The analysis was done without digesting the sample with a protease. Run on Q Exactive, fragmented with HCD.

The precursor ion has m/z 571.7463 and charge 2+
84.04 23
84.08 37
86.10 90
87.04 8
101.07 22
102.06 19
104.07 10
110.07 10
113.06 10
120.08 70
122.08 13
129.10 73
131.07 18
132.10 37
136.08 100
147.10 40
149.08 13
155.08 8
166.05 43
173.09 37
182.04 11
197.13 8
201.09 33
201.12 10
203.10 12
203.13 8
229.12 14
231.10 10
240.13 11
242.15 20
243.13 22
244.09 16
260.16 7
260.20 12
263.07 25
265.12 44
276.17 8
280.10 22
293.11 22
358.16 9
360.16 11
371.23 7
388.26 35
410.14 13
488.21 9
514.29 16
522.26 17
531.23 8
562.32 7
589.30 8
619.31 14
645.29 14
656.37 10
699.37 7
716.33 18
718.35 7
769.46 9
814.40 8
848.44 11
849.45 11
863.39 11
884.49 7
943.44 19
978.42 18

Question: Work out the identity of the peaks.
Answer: y1 (166.05), y2 (280.10), b5 (645.29), b6 (716.33), b7 (863.39), y2-NH3 (263.07), y3-NH3 (410.14), a1 (84.04), a3 (360.16), imm(K-NH3) (84.08), imm(Q) (101.07), imm(E) (102.06), imm(F) (120.08)

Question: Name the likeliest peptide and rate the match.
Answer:
  [-17.0265]-QEFKEAFNM[+15.9949] | 95%

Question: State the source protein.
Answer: Myosin regulatory light polypeptide 9 (MYL9, P24844), residues 32 to 40 (shared; other genes: 2).

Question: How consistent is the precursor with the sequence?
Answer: The error is +2.7 ppm relative to the theoretical m/z of 571.7448.

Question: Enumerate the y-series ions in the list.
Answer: y1 and y2.

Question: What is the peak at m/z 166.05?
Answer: You are looking at y1 at m/z 166.05, which corresponds to the last residue (M), charge 1+.